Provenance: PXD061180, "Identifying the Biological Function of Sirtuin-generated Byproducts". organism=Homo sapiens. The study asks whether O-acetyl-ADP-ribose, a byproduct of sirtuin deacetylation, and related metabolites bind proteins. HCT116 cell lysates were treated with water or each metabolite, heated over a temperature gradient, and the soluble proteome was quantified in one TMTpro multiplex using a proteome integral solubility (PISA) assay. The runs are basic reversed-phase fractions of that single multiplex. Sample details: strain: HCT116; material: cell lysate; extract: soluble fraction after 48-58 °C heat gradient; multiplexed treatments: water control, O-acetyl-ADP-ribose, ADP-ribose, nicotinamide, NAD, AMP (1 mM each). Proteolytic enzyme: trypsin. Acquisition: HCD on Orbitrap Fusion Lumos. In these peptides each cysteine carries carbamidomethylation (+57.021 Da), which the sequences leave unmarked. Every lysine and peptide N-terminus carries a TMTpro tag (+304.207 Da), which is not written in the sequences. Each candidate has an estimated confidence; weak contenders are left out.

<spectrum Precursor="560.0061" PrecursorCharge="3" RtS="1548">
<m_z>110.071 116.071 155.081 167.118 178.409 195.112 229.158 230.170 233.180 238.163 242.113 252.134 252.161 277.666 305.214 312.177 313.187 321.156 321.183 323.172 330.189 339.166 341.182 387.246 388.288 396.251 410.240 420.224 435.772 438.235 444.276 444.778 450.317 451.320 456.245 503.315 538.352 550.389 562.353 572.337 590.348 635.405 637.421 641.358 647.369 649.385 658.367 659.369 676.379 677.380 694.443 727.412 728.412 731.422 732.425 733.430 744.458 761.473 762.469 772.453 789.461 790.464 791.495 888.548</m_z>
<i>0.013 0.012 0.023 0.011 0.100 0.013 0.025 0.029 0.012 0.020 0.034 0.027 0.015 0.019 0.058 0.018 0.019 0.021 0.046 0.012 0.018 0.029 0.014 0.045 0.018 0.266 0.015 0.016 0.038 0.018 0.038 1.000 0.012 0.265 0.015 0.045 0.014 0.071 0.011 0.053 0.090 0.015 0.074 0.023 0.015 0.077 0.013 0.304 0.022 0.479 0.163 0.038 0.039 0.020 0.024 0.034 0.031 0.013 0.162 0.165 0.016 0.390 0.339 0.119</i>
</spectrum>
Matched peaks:
155.08	int. PG
167.12	int. PP-CO
195.11	int. PP
242.11	int. PGS
252.13	int. PPG
305.21	tag ion
339.17	int. PPGS
341.18	int. PGSV
387.25	y5-H2O²⁺
396.25	y5²⁺
435.77	y6-H2O²⁺
438.24	int. PPGSV
444.78	y6²⁺
451.32	y1
503.32	b2
550.39	y2
562.35	a3
572.34	b3-H2O
590.35	b3
637.42	y3
649.39	a4
659.37	b4-H2O
677.38	b4
694.44	y4
762.47	a5
772.45	b5-H2O
790.46	b5
791.50	y5
888.55	y6
Peptide: PTSSLPPGSVK
P(correct): 99%
Mods: only the fixed ones | Formula: C63[13C]14H130N14[15N]4O22 | Theoretical neutral mass: 1676.9958 Da | Share of listed intensity explained: 84% | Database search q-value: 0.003 | Protein: Ensconsin (MAP7, Q14244) | Species: Homo sapiens | Order not fixed by the main ion series: P1-T2